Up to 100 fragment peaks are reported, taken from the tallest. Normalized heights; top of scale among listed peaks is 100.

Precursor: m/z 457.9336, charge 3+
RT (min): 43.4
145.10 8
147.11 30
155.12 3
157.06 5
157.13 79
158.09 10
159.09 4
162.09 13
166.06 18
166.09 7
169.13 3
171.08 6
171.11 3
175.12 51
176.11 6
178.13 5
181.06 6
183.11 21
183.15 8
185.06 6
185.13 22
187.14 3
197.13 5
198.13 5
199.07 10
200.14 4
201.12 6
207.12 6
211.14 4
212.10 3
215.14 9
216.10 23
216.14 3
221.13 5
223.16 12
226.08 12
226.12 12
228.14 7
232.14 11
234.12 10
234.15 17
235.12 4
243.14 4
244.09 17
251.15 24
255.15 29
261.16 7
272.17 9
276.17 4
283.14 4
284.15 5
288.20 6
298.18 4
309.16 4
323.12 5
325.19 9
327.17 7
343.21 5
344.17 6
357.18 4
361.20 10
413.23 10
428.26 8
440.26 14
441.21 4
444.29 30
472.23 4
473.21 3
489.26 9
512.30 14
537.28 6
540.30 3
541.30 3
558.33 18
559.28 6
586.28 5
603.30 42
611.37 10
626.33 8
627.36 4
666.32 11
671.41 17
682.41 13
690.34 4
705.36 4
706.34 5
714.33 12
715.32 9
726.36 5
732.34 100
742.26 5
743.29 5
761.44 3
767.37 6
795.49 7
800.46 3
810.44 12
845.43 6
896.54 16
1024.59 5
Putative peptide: LHPQTLAVVHTR
Est. probability: 99%
PTMs: none | Chemical formula: C61H102N20O16 | Calculated monoisotopic mass: 1370.7783 Da | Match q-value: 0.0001 | Precursor neutral mass: 1370.779 Da
Fragment matches: y1 = 175.12; y2 = 276.17; y3 = 413.23; y3²⁺ = 207.12; y4 = 512.30; y5 = 611.37; y6 = 682.41; y7 = 795.49; y8 = 896.54; y9 = 1024.59; b2 = 251.15; b7 = 761.44; y1-NH3 = 158.09; y8-NH3²⁺ = 440.26; b10-NH3²⁺ = 540.30; a2 = 223.16
Probable co-eluting peptide: NELNPISK/2 at m/z 457.75, with y1 = 147.11; y2 = 234.15; b2 = 244.09; b3 = 357.18; y4 = 444.29; y5 = 558.33; y6 = 671.41; y7 = 800.46

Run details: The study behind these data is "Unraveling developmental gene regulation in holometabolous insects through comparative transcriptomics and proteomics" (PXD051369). Sampled organism(s): Bombyx mori. Recorded for this sample: material: whole animal; time: pupa, day 3 post-pupation; stage: pupa. Cleaved with trypsin. Data were collected with HCD fragmentation on Orbitrap Exploris 480.